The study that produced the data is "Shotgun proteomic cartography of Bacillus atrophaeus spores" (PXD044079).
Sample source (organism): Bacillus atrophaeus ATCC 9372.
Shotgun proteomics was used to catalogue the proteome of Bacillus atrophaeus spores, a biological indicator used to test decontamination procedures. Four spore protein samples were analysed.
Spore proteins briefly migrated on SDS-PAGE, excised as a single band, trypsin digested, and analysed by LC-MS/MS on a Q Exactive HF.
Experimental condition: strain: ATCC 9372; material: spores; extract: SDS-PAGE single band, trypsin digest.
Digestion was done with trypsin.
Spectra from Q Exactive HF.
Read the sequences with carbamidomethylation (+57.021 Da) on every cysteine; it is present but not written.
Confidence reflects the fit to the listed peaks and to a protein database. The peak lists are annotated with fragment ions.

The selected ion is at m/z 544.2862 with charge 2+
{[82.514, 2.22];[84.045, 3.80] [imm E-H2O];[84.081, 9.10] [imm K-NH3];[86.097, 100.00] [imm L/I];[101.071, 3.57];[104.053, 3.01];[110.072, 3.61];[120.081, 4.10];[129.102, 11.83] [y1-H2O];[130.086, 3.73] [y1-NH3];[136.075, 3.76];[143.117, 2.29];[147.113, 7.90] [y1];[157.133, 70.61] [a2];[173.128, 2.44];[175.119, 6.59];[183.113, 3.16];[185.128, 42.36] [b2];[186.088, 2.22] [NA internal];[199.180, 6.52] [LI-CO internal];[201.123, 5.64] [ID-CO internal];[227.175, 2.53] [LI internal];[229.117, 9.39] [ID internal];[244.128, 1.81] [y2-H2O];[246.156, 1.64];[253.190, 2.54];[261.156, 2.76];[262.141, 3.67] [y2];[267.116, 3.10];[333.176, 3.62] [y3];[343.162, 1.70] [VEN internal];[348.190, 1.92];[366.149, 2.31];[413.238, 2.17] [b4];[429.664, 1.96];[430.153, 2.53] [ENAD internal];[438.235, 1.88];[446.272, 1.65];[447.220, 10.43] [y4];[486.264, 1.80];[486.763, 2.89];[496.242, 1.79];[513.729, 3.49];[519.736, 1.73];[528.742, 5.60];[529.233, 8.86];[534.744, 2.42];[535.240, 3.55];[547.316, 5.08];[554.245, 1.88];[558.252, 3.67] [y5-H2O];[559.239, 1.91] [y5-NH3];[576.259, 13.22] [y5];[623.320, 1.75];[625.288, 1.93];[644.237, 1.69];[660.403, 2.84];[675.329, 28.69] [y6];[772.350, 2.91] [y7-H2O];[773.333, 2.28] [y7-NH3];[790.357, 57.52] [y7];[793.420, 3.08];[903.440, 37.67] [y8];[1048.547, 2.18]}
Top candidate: ALIDVENADK
Chance of being right: 99%
Also possible: none
PTMs: none
Error: +2.0 ppm
Species: Bacillus atrophaeus
Observed mass: 1086.558 Da
Residues the ladder does not order: A1-L2